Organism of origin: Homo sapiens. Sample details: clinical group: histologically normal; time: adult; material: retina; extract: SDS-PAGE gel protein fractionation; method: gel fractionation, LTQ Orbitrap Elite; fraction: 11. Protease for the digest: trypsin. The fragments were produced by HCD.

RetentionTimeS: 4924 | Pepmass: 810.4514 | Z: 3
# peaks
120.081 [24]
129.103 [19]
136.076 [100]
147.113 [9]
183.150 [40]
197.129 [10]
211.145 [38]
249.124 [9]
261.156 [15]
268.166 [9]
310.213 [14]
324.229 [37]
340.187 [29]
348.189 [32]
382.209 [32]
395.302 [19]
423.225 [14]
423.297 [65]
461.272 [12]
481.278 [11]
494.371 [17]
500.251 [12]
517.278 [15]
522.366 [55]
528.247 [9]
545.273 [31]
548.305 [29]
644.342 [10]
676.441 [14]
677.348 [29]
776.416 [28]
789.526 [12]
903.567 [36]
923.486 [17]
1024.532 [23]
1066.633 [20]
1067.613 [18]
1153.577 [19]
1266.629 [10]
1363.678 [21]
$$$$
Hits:
  VPLLVPGLNYPLETFVESLSNK, probability 99%
PTMs: none | Chemical formula: C114H181N25O33 | Calculated monoisotopic mass: 2428.3254 Da | Matched intensity: 87% | Backbone bonds with an ion: 18 of 21 | Order not fixed by the main ion series: V1-P2, P6-G7, P11-L12
Ion assignments:
136.076,immonium Y
423.297,b4
522.366,b5
183.150,internal-PL-CO
211.145,internal-PL
324.229,internal-PLL
903.567,b9
382.209,internal-PGLN
348.189,y3
545.273,internal-PGLNY
677.348,y6
340.187,internal-PLE
548.305,y5
776.416,y7
120.081,immonium F
1024.532,y9
1066.633,b10
129.103,y1-H2O
395.302,a4
1153.577,y10
494.371,a5
923.486,y8
261.156,y2
310.213,b3
676.441,b7
789.526,b8
461.272,y4
197.129,b2
147.113,y1
268.166,internal-PGL
249.124,internal-TF